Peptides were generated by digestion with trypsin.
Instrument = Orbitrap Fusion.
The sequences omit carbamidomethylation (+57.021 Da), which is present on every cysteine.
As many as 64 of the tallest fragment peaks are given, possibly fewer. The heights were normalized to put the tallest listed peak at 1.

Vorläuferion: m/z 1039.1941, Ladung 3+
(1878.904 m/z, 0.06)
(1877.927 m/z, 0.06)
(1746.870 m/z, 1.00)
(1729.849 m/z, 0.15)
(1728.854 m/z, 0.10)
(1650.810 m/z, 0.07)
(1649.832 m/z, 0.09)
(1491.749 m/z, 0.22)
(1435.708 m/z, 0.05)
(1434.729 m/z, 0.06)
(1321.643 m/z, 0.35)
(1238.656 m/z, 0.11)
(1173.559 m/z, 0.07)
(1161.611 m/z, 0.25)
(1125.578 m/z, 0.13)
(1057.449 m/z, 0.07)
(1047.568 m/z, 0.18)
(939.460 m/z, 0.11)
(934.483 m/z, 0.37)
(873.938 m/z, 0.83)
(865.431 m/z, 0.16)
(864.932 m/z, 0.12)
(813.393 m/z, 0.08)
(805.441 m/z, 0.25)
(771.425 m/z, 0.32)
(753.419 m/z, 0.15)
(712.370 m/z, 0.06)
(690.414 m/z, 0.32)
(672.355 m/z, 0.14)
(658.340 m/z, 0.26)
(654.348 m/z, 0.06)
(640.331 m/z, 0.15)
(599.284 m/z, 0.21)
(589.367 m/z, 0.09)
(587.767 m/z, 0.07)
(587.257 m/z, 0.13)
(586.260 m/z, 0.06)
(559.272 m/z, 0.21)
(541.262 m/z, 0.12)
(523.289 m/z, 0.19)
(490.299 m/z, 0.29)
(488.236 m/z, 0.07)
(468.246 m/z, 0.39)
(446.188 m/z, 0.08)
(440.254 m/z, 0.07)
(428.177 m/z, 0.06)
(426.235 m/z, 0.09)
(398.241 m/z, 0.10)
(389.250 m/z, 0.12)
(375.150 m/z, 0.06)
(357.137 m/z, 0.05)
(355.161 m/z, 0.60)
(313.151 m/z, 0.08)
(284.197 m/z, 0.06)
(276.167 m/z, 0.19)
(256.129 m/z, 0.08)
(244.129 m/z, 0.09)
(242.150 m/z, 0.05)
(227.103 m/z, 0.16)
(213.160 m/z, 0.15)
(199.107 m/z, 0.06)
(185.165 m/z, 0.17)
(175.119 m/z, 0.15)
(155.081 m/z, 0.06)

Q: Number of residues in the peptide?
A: A total of 29 residues.

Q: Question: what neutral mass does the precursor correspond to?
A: M = (m/z − 1.00728) × 3 = 3114.560 Da.

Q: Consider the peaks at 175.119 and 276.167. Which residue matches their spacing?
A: A gap of 101.048 fits threonine (T), residue mass 101.048.

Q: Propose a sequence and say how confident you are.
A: LVASDTALPEQLMPGTGLCNLEDTVTLTR (99%)

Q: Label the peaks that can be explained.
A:
int PG	155.081
y1	175.119
a2	185.165
int PE-CO	199.107
b2	213.160
int PE	227.103
int QL	242.150
int PGT	256.129
y2	276.167
b3	284.197
int PGTG	313.151
int PEQ	355.161
int ASDT	375.150
y3	389.250
int PGTGL	426.235
b5-H2O	468.246
y4	490.299
y5	589.367
int PEQLM	599.284
b7-H2O	640.331
b7	658.340
y6	690.414
b8-H2O	753.419
b8	771.425
y7	805.441
y16-H2O^2	864.932
y16-NH3^2	865.431
y16^2	873.938
y8	934.483
y17^2	939.460
y9	1047.568
b11	1125.578
y10	1161.611
b12	1238.656
y11	1321.643
y12	1434.729
y13	1491.749
y16-H2O	1728.854
y16-NH3	1729.849
y16	1746.870

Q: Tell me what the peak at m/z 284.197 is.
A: At m/z 284.197 the ion is b3, which denotes the first 3 residues (LVA), charge 1+.